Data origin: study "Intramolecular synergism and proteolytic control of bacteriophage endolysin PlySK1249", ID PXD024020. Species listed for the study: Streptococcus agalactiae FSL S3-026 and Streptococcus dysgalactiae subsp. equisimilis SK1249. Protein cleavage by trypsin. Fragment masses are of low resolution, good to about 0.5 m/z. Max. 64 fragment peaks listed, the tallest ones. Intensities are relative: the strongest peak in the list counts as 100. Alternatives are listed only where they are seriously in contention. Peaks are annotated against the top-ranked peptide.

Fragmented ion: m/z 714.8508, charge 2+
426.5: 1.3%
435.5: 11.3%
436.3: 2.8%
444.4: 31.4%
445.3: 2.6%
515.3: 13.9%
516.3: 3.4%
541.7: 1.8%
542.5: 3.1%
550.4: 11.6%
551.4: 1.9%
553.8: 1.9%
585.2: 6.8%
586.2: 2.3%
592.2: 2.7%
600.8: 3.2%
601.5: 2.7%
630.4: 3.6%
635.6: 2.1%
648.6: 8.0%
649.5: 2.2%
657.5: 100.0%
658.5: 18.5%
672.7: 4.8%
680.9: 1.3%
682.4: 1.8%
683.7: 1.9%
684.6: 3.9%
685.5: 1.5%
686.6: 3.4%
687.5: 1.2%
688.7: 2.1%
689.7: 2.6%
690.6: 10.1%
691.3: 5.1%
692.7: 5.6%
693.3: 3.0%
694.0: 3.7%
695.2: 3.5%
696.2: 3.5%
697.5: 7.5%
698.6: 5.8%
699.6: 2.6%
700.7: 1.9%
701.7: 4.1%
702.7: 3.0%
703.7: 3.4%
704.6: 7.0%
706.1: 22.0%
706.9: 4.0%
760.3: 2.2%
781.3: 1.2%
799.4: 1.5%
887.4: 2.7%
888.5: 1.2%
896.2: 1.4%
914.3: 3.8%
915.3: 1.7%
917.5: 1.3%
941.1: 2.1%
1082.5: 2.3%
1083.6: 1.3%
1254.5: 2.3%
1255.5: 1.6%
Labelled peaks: y7-H2O++ (435.5), y3 (444.4), y3 iso1 (445.3), y4 (515.3), y4 iso1 (516.3), y9++ (550.4), y10++ (600.8), y5 (630.4), y11-H2O++ (648.6), y11++ (657.5), precursor-H2O++ (706.1), b7 (799.4), y7 (887.4), y7 iso1 (888.5), b8 (914.3), b8 iso1 (915.3), y9-NH3 (1082.5), y9-NH3 iso1 (1083.6), b11 (1254.5), b11 iso1 (1255.5)
Candidates:
#1 DLTPDQEDAIRR 90%
Molecular formula: C58H97N19O23 | Monoisotopic mass: 1427.7005 Da | Precursor mass error: -9.4 ppm | Intensity explained: 59% | Bonds covered: 8 of 11 | Protein's organism: Streptococcus agalactiae | Stretches of unproven order: P4-D5, Q6-E7, I10-R11